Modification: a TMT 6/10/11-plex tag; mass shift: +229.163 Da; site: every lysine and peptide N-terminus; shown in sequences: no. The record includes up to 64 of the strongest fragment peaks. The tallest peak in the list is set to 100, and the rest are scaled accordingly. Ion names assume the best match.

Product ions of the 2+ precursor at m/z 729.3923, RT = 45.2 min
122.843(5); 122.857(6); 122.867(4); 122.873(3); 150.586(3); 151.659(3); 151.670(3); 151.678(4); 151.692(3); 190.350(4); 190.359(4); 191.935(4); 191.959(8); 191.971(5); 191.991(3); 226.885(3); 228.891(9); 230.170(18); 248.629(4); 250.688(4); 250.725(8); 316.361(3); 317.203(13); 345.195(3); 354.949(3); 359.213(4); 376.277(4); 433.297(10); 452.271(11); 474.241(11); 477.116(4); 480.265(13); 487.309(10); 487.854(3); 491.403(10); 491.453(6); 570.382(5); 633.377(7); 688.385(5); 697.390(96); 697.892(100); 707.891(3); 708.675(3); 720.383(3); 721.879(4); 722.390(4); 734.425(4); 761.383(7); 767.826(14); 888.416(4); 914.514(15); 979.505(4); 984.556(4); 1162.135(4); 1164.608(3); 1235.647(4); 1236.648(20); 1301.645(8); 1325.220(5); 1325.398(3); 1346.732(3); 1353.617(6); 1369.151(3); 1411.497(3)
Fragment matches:
mz,ion
230.170,intact tag
317.203,b(1)
376.277,y(1)
433.297,y(2)
452.271,a(2)
480.265,b(2)
633.377,y(4)
697.390,precursor-CH4SO 2+
697.892,precursor-CH4SO 2+ isotope
720.383,precursor-H2O 2+
734.425,y(5)
914.514,y(7)-CH4SO
Leading candidate: SYPM(ox)TAEGK (90%)
Mods: oxidation on M4
Chemical formula: C58[13C]8H106N12[15N]2O20S
Theoretical neutral mass: 1456.7638 Da
Mass error: +4.3 ppm
Explained intensity: 53%
Cleavages seen: 6 of 8
Protein match: Transcription elongation factor GreA (greA, A0A0E3CRS6)
Location: 5-13
Protein's organism: Lacticaseibacillus rhamnosus
Observed mass: 1456.770 Da

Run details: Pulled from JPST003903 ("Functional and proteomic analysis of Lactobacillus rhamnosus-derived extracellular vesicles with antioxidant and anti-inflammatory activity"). Origin (species): Lacticaseibacillus rhamnosus. The study compares the proteomes of naturally secreted extracellular vesicles (EVs) and artificially generated cell-derived vesicles (CDVs) from a water kefir isolate of Lactobacillus rhamnosus. The vesicle types were also compared in antioxidant and anti-inflammatory cell assays. Six samples were TMT 6-plex labelled and pooled into one LC-MS/MS run. Vesicles lysed in 8 M urea, reduced with DTT, alkylated with iodoacetamide, trypsin digested, C18 desalted, TMT 6-plex labelled and pooled; nano-LC on PepMap C18 50 cm, 180 min gradient, Orbitrap Exploris 480. Recorded for this sample: strain: BS-Pro-8 (KCTC 15876BP); material: bacterial vesicles (extracellular vesicles and cell-derived vesicles, pooled); method: TMT 6-plex, nano-LC C18, Orbitrap Exploris 480; tmt channels: extracellular vesicles and cell-derived vesicles. Protease used: trypsin. Acquired with HCD fragmentation.